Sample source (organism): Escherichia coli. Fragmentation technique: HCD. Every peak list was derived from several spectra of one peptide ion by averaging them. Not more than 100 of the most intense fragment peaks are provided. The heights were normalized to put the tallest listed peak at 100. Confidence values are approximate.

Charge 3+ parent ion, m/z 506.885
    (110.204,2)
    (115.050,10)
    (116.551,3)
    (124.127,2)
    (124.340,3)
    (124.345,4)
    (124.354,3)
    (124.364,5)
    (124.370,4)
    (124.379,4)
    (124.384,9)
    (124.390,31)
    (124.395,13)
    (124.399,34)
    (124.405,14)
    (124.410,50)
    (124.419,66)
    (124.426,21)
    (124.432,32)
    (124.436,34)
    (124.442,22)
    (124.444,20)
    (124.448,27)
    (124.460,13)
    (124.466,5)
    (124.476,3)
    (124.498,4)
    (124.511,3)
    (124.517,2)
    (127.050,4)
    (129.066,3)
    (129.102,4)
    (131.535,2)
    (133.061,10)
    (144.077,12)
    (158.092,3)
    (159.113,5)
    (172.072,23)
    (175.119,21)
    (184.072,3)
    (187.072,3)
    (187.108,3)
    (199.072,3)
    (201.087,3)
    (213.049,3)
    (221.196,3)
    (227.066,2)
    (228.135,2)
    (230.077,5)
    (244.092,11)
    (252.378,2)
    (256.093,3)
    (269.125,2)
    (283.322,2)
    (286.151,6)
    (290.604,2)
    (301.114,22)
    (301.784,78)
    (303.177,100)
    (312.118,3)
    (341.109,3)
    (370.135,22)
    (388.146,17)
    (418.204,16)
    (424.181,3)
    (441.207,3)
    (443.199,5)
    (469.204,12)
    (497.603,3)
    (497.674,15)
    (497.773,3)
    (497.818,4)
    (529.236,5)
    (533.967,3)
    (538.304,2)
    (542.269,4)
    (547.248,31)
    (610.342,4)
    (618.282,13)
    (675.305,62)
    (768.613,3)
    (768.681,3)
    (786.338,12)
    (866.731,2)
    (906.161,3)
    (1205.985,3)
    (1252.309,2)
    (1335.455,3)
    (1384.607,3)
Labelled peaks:
- y2, 303.177
- y6, 675.305
- y4, 547.248
- int DQG, 301.114
- b4-H2O, 370.135
- y1, 175.119
- b4, 388.146
- y3, 418.204
- y5, 618.282
- y7-NH3, 786.338
- b5-H2O, 469.204
- b3, 244.092
- b2, 115.050
- y2-NH3, 286.151
- y4-H2O, 529.236
- y1-NH3, 158.092
Best match: GGES[+57.0215]VNDQGAEDQR
Match confidence: 0.99
Alternative assignments: none in contention
Mods: carbamidomethylation on S4 | Molecular formula: C57H91N21O28 | Calculated mass: 1517.6342 Da | Matched intensity: 34% | Bond coverage: 9 of 13